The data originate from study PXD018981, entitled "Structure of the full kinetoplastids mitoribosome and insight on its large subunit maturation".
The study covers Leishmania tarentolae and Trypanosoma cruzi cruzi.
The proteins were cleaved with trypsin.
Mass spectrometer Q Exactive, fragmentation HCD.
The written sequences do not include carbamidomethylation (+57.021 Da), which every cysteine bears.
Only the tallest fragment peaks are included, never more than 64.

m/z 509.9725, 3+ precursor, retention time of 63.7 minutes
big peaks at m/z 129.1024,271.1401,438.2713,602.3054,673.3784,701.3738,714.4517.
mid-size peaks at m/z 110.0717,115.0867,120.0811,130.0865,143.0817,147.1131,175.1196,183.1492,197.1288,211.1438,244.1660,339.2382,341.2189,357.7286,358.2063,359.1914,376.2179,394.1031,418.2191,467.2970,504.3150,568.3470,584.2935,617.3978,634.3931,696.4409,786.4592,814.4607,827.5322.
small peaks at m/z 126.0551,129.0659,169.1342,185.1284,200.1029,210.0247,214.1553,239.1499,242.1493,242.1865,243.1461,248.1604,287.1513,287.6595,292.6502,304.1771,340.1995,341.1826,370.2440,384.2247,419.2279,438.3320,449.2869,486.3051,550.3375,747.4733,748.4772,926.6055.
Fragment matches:
* 147.1131 = y1 +K
* 248.1604 = y2 +T
* 376.2179 = y3 +Q
* 504.3150 = y4 +K
* 617.3978 = y5 +L
* 714.4517 = y6 +P
* 357.7286 = y6²⁺
* 827.5322 = y7 +L
* 926.6055 = y8 +V
* 304.1771 = b2 +FR
* 418.2191 = b3 +N
* 602.3054 = b5 +PS
* 701.3738 = b6 +V
* 814.4607 = b7 +L
* 129.1024 = y1-H2O
* 130.0865 = y1-NH3
* 358.2063 = y3-H2O
* 359.1914 = y3-NH3
* 486.3051 = y4-H2O
* 696.4409 = y6-H2O
* 287.1513 = b2-NH3
* 584.2935 = b5-H2O
* 292.6502 = b5-H2O²⁺
* 673.3784 = a6
* 786.4592 = a7
* 183.1492 = int(LP-CO)
* 211.1438 = int(LP)
* 242.1865 = int(LK)
* 339.2382 = int(PLK)
* 370.2440 = int(LKQ)
* 467.2970 = int(PLKQ)
* 568.3470 = int(PLKQT)
* 120.0811 = F immonium
Top candidate: FRNPSVLPLKQTK - 0.99
Mods: none
Error: +1.6 ppm
Backbone bonds with an ion: 10 of 12
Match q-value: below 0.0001
Species: Leishmania tarentolae
Order not fixed by the main ion series: F1-R2, P4-S5